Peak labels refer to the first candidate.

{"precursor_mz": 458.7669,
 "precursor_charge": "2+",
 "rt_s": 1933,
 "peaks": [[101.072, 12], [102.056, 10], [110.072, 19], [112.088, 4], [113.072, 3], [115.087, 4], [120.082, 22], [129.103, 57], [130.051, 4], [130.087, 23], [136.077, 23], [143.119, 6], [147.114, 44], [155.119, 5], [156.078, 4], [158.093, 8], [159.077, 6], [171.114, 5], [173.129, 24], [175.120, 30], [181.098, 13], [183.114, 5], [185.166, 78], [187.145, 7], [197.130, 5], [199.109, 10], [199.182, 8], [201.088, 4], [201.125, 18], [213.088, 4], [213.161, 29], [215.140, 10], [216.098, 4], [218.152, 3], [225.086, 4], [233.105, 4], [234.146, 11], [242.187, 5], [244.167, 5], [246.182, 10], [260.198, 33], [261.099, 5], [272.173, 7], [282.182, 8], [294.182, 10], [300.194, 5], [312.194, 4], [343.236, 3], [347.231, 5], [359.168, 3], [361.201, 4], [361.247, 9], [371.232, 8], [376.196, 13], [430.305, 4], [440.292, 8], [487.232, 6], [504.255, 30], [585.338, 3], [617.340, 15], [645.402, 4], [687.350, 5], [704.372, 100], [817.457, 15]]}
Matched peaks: 175.120 [y1 +R] | 376.196 [y3 +SN] | 504.255 [y4 +Q] | 617.340 [y5 +I] | 704.372 [y6 +S] | 817.457 [y7 +L] | 213.161 [b2 +VL] | 300.194 [b3 +S] | 158.093 [y1-NH3] | 359.168 [y3-NH3] | 487.232 [y4-NH3] | 687.350 [y6-NH3] | 282.182 [b3-H2O] | 185.166 [a2] | 173.129 [internal-LS-CO] | 183.114 [internal-LS-H2O] | 201.125 [internal-LS] | 216.098 [internal-QS] | 101.072 [imm(Q)] | 112.088 [imm(R-NH3)]
Peptide candidates: {"VLSIQSNR": "99%"}
Modifications: none
Theoretical neutral mass: 915.5138 Da
Precursor mass error: +6.0 ppm
Matched intensity: 48%
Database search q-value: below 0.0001
Source protein: Type 1 protein phosphatase-activating protein (SDS22, Q5AHH6)
Protein's organism: Candida albicans
Observed mass: 915.519 Da

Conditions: The sample under study is from Candida albicans. The peptides come from proteins digested with trypsin. Run on LTQ Orbitrap Elite, fragmented with HCD.